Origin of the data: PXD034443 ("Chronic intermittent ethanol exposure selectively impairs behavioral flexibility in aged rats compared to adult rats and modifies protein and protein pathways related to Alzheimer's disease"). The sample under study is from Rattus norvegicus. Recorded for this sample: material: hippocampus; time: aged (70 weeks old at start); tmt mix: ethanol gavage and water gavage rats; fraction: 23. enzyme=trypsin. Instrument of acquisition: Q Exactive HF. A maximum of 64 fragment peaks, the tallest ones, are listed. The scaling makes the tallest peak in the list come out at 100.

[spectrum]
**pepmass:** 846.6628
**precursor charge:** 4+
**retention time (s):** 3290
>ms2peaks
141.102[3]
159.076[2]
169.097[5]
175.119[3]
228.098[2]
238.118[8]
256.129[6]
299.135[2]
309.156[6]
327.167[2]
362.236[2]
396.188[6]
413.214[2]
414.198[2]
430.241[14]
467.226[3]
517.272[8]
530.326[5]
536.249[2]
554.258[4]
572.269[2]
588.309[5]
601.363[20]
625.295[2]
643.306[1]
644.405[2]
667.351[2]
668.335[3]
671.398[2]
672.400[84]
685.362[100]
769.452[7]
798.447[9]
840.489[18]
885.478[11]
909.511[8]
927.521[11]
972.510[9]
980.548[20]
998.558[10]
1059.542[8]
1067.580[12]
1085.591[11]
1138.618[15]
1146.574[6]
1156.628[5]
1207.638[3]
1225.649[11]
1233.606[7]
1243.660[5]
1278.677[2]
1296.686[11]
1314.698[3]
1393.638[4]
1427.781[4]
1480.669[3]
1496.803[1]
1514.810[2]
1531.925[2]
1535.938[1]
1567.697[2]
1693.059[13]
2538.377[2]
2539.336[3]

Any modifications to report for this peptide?
Reportable modification: yes; a TMTpro tag on the N-terminus and carbamidomethylation on C22.

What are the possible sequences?
(tmtpro)-GPAAAPASASASALSAGSSSSC(cam)SSSSSLPASPASR
Est. probability: 99%
Close rivals: -

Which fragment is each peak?
internal PA-CO = 141.102, internal AS = 159.076, internal PA = 169.097, y1 = 175.119, internal PAS-H2O = 238.118, internal PAS = 256.129, internal APAS = 327.167, b1 = 362.236, y4-NH3 = 413.214, internal PASAS = 414.198, y4 = 430.241, y5 = 517.272, b3 = 530.326, y6 = 588.309, b4 = 601.363, a5 = 644.405, y7-H2O = 667.351, y7-NH3 = 668.335, b5 = 672.400, y7 = 685.362, b6 = 769.452, y8 = 798.447, b7 = 840.489, y9 = 885.478, b8-H2O = 909.511, b8 = 927.521, y10 = 972.510, b9-H2O = 980.548, b9 = 998.558, y11 = 1059.542, b10-H2O = 1067.580, b10 = 1085.591, b11-H2O = 1138.618, y12 = 1146.574, b11 = 1156.628, b12-H2O = 1225.649, y13 = 1233.606, b12 = 1243.660, b13-H2O = 1296.686, b13 = 1314.698, y14 = 1393.638, b14 = 1427.781, y15 = 1480.669, b15-H2O = 1496.803, b15 = 1514.810, y16 = 1567.697